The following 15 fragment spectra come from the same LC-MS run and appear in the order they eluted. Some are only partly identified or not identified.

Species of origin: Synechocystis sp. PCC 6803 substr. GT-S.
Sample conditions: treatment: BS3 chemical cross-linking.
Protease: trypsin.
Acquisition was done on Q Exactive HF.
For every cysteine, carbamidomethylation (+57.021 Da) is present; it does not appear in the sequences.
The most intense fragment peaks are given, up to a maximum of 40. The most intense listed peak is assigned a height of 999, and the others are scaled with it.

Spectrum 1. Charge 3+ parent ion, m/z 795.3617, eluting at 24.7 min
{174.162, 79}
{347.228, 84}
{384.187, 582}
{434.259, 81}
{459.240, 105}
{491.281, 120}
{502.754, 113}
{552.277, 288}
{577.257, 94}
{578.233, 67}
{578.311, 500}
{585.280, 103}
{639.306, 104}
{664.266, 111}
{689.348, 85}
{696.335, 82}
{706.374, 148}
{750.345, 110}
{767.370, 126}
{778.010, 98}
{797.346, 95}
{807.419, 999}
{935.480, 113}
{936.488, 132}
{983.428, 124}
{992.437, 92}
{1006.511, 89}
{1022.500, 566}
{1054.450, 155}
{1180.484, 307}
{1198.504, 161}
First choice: no peptide assigned

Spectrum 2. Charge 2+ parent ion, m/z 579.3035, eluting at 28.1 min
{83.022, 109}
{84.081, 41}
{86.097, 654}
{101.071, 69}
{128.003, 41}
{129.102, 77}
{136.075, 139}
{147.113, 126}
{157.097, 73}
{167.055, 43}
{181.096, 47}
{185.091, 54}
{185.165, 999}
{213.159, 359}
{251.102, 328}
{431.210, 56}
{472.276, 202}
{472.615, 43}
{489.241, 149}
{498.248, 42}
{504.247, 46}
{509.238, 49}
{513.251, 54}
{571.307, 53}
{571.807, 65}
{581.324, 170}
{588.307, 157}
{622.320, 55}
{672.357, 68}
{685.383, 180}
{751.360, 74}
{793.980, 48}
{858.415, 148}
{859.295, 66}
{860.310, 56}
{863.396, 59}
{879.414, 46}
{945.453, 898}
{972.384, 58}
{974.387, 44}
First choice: VISGEEAPEVK
Confidence: more likely than not
Runners-up: none in contention
Fragment matches: 185.165 a2, 945.453 y9, 86.097 immonium L/I, 213.159 b2, 472.276 y4, 858.415 y8, 147.113 y1, 129.102 y1-18, 672.357 y6, 84.081 immonium K-17

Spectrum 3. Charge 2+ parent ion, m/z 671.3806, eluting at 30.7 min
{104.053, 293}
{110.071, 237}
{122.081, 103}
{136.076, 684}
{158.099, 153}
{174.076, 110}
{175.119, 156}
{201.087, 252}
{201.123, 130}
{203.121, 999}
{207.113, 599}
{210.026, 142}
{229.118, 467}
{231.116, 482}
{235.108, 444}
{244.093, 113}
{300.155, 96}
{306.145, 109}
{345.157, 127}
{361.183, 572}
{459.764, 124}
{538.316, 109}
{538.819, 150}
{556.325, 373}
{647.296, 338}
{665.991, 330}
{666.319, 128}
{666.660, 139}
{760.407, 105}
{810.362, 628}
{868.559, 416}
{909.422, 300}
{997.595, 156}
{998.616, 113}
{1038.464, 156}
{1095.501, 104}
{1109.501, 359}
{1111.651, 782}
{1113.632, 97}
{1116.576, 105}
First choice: not identified

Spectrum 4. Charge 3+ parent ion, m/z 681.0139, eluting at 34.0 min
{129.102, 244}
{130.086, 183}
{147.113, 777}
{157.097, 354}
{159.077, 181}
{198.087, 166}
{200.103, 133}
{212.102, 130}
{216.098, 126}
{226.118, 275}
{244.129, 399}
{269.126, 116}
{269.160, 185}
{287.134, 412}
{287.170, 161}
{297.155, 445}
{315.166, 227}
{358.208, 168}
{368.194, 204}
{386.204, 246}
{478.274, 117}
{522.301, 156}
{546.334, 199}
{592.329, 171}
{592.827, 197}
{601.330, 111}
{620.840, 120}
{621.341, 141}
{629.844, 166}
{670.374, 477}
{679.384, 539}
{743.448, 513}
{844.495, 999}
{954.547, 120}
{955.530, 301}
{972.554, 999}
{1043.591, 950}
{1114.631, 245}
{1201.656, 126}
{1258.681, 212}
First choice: SDTAGIHGAALGTDEVAATRK
Confidence: about even
Runners-up: none in contention
Fragment matches: 147.113 y1, 129.102 y1-18, 546.334 y5, 130.086 y1-17

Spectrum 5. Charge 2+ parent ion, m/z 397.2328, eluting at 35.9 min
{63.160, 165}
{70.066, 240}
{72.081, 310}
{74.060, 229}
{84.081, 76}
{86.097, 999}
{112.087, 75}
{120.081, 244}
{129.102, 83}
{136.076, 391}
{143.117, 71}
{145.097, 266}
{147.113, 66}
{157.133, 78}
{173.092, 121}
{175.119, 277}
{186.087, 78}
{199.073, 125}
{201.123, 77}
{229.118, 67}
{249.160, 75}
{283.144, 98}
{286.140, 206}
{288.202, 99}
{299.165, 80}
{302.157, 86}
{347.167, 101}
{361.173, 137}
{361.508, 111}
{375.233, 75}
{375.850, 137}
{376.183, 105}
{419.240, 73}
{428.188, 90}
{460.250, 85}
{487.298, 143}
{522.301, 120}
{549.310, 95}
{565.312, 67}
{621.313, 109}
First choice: none found

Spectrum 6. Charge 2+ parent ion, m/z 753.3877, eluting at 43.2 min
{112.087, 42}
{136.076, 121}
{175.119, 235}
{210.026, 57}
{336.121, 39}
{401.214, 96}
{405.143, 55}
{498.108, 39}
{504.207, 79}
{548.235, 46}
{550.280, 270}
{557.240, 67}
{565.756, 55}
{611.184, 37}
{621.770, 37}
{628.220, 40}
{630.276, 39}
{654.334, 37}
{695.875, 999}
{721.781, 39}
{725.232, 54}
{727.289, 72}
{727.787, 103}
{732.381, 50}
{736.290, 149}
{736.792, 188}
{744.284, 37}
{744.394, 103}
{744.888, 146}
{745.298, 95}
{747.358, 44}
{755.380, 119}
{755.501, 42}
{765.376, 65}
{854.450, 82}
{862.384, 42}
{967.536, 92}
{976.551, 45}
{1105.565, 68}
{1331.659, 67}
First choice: no confident match

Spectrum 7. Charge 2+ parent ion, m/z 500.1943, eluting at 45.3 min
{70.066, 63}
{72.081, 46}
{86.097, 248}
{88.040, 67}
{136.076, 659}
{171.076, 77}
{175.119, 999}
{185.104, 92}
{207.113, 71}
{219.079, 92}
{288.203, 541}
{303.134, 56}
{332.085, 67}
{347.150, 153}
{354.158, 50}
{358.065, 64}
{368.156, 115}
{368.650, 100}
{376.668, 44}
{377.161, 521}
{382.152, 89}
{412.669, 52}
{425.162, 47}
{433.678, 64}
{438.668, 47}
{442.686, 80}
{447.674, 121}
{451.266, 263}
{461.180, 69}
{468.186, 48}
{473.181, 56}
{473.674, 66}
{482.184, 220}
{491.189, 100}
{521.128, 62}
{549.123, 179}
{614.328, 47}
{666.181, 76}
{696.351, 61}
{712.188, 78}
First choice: no peptide assigned

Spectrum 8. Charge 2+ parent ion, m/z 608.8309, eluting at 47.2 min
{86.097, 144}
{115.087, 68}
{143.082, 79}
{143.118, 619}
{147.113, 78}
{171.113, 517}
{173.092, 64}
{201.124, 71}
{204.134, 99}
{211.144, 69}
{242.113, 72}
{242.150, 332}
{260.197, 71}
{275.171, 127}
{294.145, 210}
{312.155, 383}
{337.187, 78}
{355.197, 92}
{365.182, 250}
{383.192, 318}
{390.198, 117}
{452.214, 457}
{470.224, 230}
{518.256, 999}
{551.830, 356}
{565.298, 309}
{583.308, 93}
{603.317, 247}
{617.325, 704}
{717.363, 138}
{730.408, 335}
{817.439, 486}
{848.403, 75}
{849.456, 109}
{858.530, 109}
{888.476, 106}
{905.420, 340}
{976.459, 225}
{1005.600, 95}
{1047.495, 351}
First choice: unassigned

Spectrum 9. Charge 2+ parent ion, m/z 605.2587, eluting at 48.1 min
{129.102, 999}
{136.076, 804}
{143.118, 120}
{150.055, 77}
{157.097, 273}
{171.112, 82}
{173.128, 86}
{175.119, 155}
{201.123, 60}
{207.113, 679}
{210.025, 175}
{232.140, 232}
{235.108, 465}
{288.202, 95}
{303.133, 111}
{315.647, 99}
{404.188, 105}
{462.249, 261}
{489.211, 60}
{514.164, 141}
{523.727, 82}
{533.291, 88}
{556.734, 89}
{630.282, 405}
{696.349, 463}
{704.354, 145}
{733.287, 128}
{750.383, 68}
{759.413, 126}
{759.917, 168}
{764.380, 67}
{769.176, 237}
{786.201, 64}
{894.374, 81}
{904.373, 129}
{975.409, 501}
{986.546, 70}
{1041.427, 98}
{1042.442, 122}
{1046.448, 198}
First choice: not identified

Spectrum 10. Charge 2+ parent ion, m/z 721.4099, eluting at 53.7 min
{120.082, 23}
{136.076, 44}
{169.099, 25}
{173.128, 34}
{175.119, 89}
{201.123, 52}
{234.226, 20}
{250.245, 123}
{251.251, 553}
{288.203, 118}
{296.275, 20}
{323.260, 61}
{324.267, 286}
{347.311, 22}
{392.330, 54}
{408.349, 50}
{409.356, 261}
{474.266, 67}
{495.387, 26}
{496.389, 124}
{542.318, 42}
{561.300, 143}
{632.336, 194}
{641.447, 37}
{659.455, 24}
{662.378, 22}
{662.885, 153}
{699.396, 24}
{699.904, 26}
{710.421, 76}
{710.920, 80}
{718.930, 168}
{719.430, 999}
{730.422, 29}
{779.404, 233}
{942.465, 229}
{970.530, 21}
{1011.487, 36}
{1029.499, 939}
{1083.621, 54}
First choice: TVIASPTGPTWAIK
Confidence: less likely
Runners-up: none in contention
Fragment matches: 201.123 b2, 173.128 a2, 662.378 y13-17^2+, 970.530 y9

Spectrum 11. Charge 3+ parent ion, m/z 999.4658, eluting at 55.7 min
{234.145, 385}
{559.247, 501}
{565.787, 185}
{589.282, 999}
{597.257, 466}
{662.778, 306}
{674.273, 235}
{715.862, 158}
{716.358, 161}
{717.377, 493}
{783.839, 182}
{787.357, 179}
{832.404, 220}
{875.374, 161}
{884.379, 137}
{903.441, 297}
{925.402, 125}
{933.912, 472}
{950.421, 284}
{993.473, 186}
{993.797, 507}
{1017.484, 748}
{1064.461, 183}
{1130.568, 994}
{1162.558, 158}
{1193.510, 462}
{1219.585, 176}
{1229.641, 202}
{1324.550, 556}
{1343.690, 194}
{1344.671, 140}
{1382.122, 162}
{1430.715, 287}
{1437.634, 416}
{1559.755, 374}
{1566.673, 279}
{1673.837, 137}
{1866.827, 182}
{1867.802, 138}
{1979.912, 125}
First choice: no peptide assigned
Seems to contain ions of: TREGNDLYNEMIESNVINADKPEESK [z=3] - 234.145 y2, 589.282 y5, 717.377 y6, 832.404 y7, 903.441 y8, 1017.484 y9, 1130.568 y10, 1229.641 y11, 1430.715 y13, 1559.755 y14

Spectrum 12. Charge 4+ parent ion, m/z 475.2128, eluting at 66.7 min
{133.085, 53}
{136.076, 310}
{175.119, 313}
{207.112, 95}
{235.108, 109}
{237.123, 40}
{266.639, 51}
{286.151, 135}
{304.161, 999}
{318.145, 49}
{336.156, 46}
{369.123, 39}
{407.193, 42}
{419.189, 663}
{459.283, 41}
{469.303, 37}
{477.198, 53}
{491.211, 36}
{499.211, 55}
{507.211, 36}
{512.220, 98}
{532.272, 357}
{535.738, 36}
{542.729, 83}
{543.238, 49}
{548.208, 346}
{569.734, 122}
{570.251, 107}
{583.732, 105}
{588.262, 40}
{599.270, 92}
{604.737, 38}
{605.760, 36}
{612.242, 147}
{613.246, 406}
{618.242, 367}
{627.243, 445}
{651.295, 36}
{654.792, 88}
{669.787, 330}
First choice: no reliable match

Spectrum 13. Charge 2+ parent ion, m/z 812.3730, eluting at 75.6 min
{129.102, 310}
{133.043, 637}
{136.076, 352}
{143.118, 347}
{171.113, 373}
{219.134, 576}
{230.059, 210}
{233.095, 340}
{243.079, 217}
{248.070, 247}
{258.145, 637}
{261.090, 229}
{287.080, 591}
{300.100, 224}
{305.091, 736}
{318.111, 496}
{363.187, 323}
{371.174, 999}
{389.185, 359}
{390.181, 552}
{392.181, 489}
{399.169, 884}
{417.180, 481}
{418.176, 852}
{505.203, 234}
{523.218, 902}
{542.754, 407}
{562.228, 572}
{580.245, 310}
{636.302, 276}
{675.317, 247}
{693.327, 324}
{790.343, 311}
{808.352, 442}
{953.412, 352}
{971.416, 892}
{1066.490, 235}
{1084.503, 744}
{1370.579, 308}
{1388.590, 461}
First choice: unidentified

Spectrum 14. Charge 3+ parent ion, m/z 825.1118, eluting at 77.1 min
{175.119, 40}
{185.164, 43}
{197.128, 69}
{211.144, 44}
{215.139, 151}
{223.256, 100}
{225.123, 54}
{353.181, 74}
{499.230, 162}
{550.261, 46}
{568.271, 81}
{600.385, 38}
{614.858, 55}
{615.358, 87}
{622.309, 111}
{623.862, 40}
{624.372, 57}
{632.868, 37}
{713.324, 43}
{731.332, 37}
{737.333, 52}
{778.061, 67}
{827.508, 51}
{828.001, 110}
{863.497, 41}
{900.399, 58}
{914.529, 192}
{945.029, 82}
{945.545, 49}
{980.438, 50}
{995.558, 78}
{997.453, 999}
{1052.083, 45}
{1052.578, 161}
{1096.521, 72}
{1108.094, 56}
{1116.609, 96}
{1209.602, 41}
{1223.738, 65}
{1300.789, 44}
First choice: no confident match

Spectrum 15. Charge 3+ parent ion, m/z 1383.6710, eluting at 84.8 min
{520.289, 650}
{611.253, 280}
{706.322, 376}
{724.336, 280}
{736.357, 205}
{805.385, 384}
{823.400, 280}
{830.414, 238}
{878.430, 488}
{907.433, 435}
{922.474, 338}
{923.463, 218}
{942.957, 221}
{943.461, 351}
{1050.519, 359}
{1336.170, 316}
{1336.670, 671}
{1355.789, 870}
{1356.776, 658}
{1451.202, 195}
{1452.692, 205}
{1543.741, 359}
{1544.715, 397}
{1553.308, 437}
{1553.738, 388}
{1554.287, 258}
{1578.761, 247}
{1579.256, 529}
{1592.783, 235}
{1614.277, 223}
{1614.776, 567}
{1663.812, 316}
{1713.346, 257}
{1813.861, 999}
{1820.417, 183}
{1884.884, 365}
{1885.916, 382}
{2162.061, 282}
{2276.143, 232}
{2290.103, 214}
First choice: GAM(+15.99)AYTIVVAANANDPATLQYLAPYTGATLAEHFMYQGK
Confidence: highly likely
Runners-up: none in contention
Fragment matches: 1813.861 y16, 1336.670 y24^2+ 13C, 1614.776 y30^2+ 13C, 1579.256 y29^2+ 13C, 907.433 y16^2+, 1553.738 y14, 805.385 b8-18, 706.322 b7-18, 1884.884 y17, 943.461 y17^2+ 13C, 922.474 b9, 1663.812 y31^2+, 1336.170 y24^2+, 611.253 b6, 823.400 b8, 724.336 b7, 1713.346 y32^2+, 1578.761 y29^2+, 1614.277 y30^2+, 942.957 y17^2+, 1452.692 y13, 1820.417 y34^2+